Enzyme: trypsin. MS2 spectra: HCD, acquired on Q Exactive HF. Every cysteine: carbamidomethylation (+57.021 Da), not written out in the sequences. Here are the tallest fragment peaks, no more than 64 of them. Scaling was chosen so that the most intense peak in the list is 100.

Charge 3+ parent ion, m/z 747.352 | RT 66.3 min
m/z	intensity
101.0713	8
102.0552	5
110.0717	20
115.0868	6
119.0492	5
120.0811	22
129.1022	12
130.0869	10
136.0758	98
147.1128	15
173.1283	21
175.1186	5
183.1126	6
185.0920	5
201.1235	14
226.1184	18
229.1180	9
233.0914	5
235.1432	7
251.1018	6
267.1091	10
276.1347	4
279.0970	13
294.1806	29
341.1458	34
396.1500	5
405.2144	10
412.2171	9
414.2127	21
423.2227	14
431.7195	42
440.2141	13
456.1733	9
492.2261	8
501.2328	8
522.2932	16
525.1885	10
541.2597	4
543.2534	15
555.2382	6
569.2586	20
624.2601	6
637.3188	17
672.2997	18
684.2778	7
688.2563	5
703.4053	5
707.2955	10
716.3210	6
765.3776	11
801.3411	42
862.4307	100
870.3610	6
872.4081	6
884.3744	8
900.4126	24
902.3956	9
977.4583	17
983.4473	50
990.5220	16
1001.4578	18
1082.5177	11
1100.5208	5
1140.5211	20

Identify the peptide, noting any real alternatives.
LYHEEEVTVYDPQDVEFK
Assignment confidence: near certain

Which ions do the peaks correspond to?
147.1128 = y(1) | 294.1806 = y(2) | 423.2227 = y(3) | 522.2932 = y(4) | 637.3188 = y(5) | 765.3776 = y(6) | 862.4307 = y(7) | 431.7195 = y(7)++ | 977.4583 = y(8) | 1140.5211 = y(9) | 414.2127 = b(3) | 543.2534 = b(4) | 672.2997 = b(5) | 801.3411 = b(6) | 900.4126 = b(7) | 1001.4578 = b(8) | 501.2328 = b(8)++ | 1100.5208 = b(9) | 129.1022 = y(1)-H2O | 130.0869 = y(1)-NH3 | 405.2144 = y(3)-H2O | 983.4473 = b(8)-H2O | 492.2261 = b(8)-H2O++ | 1082.5177 = b(9)-H2O | 173.1283 = int VT-CO | 183.1126 = int VT-H2O | 201.1235 = int VT | 226.1184 = int PQ | 229.1180 = int EV | 251.1018 = int YD-CO | 267.1091 = int HE | 279.0970 = int YD | 341.1458 = int DPQ | 396.1500 = int HEE | 440.2141 = int PQDV | 456.1733 = int DPQD | 569.2586 = int PQDVE | 716.3210 = int PQDVEF | 101.0713 = immonium Q | 102.0552 = immonium E | 110.0717 = immonium H | 120.0811 = immonium F | 136.0758 = immonium Y

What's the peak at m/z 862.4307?
m/z 862.4307 is identified as y(7), representing the last 7 residues (PQDVEFK), charge 1+.